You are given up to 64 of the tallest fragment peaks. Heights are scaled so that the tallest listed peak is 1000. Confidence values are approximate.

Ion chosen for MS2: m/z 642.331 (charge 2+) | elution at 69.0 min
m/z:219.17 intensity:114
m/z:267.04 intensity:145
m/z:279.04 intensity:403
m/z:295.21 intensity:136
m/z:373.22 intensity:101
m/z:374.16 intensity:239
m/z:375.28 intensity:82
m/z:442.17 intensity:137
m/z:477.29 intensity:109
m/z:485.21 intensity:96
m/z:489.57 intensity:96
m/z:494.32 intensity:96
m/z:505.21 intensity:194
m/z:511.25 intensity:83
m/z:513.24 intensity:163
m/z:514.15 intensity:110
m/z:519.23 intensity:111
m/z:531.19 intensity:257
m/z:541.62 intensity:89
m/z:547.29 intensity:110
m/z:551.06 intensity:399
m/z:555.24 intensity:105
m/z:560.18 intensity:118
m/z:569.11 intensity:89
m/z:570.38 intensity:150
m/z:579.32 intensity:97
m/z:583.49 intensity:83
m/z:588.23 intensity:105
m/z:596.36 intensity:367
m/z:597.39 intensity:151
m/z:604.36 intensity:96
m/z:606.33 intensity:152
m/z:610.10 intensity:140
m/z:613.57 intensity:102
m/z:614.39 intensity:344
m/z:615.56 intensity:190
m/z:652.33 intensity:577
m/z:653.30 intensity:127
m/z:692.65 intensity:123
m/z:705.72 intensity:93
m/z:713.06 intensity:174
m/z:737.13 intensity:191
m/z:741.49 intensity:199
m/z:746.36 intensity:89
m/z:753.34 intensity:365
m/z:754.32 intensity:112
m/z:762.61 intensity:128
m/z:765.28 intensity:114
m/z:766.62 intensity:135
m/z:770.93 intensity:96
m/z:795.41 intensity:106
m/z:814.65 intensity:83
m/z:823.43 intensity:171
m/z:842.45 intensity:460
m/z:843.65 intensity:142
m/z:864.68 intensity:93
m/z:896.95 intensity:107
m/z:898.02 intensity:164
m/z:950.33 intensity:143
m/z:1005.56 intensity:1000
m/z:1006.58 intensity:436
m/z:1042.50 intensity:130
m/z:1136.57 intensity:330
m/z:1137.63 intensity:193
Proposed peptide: IKSTTTPLYME (99%)
Mods: none; Formula: C57H94N12O19S; Monoisotopic mass: 1282.6479 Da; Intensity explained: 46%; Bond coverage: 7 of 10; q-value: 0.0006; Protein match: Uncharacterized protein C14C4.04 (SPAC14C4.04, O13711)
Labelled peaks:
279.04	y2 +ME
442.17	y3 +Y
555.24	y4 +L
652.33	y5 +P
753.34	y6 +T
1042.50	y9 +STT
531.19	b5
842.45	b8 +TPL
1005.56	b9 +Y
1136.57	b10 +M
513.24	b5-H2O
614.39	b6-H2O
604.36	a6
653.30	y5 iso1
754.32	y6 iso1
843.65	b8 iso1
1006.58	b9 iso1
1137.63	b10 iso1

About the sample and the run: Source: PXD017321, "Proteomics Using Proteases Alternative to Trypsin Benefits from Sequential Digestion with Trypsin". The material is from Schizosaccharomyces pombe OY26. Conditions of this sample: strain: oy26; material: whole cell lysate; extract: in-gel digest with GluC. Cleavage enzyme: Glu-C. For these measurements the instrument was LTQ Orbitrap Elite and fragmentation was done by CID. Fragment masses are of low resolution, good to about 0.5 m/z.